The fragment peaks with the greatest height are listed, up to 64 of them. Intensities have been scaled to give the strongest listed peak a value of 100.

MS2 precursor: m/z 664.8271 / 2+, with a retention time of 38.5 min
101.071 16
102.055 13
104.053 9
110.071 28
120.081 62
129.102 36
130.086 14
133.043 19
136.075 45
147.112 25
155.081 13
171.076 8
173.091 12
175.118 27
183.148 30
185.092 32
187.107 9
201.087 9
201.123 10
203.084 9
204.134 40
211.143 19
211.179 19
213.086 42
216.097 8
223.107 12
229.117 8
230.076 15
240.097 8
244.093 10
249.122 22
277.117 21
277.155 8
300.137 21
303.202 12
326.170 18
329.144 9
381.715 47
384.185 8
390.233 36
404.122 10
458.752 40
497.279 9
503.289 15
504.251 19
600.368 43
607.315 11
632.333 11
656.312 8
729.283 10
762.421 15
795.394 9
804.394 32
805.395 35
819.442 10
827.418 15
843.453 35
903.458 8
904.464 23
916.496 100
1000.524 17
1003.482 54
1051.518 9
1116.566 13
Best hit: DPLC[+57.0215]NEPISVGK, 0.99
Modifications: carbamidomethylation on C4
Mass error: -3.4 ppm
Share of listed intensity explained: 35%
Cleavages seen: 9 of 11
From protein: Transport and Golgi organization protein 1 homolog isoform X1 (LOC116299628, A0A6P8I807)
Assignments: {"147.112": "y1", "204.134": "y2", "303.202": "y3", "390.233": "y4", "600.368": "y6", "843.453": "y8", "1003.482": "y9", "1116.566": "y10", "607.315": "y11^2+", "213.086": "b2", "326.170": "b3", "729.283": "b6", "129.102": "y1-H2O", "130.086": "y1-NH3", "187.107": "y2-NH3", "185.092": "a2", "656.312": "parent-NH3^2+", "404.122": "int C[+57.0215]NE", "102.055": "Imm-E", "133.043": "Imm-C(cam)"}

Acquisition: Sampled organism(s): Actinia fragacea. Sample conditions: extract: SDT buffer protein extract, trypsin digest. The peptides result from digestion with trypsin. The spectra were recorded on Q Exactive HF.